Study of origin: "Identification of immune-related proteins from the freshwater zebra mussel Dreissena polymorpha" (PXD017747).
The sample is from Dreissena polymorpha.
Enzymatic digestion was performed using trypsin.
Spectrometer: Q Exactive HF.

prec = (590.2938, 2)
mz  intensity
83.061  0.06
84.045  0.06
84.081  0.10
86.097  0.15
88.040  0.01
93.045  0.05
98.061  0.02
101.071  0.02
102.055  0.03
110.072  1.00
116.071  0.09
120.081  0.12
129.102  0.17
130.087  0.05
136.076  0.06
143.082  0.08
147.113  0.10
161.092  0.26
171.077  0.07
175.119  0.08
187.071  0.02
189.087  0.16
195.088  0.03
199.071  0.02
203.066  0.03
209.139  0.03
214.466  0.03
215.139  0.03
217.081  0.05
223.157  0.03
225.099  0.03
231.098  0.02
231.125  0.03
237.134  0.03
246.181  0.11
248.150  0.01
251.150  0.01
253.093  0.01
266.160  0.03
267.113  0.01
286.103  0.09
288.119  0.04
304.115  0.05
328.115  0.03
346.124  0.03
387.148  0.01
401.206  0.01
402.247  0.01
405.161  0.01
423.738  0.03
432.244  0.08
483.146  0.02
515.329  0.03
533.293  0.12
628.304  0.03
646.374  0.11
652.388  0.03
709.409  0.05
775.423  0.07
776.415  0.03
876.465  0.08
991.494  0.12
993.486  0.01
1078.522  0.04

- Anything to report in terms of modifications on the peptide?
  No, none.

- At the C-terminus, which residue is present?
  E, that is, glutamate.

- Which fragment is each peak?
  432.244 y4
533.293 y5 +T
646.374 y6 +L
775.423 y7 +E
876.465 y8 +T
991.494 y9 +D
1078.522 y10 +S
189.087 b2 +TS
304.115 b3 +D
405.161 b4 +T
171.077 b2-H2O
286.103 b3-H2O
387.148 b4-H2O
161.092 a2
328.115 int DTE-H2O
346.124 int DTE
401.206 int ELTG
84.045 E-H2O immonium
84.081 K-NH3 immonium
86.097 L/I immonium
88.040 D immonium
102.055 E immonium

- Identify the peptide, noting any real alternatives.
  TSDTELTGKVE
Match probability: 99%

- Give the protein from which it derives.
  CD109 antigen (DPMN_108745, A0A9D4K9H7), residues 196 to 206.